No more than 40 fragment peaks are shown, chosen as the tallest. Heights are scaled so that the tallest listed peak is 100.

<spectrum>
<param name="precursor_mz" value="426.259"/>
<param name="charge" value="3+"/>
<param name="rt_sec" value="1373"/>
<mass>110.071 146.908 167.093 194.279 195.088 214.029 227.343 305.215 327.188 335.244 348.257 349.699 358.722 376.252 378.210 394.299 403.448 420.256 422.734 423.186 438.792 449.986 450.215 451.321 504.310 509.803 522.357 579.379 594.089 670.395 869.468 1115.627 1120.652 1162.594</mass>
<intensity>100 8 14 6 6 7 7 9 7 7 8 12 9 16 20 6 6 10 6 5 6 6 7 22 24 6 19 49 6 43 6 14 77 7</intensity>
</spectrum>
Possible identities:
* [+304.2071]-AQGHGAK[+304.2071], confident, 99%
Calculated monoisotopic mass: 1275.7545 Da
Share of listed intensity explained: 57%
Bond coverage: 6 of 6
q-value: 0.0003
From protein: Very-long-chain (3R)-3-hydroxyacyl-CoA dehydratase (Hacd3, A6J5D7)
Location: 44-50
Protein's organism: Rattus norvegicus
Observed mass: 1275.755 Da
Order not shown by the fragments: none
Ion assignments:
110.071: imm H
167.093: internal GH-CO
195.088: internal GH
305.215: intact tag
348.257: a1+
349.699: b4++
358.722: y4++
376.252: b1+
378.210: b5++
420.256: p-H2O+++
451.321: y1+
504.310: b2+
522.357: y2+
579.379: y3+

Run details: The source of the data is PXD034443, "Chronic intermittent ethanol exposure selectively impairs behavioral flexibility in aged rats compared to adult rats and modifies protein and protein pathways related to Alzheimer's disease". The analysed material came from Rattus norvegicus. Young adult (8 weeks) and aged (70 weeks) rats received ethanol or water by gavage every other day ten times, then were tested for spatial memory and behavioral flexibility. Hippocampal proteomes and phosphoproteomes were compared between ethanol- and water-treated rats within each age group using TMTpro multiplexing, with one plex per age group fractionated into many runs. Conditions of this sample: material: hippocampus; time: young adult (8 weeks old at start); tmt mix: ethanol gavage and water gavage rats; fraction: 5. Proteins were subjected to digestion with trypsin. MS instrument: Q Exactive HF.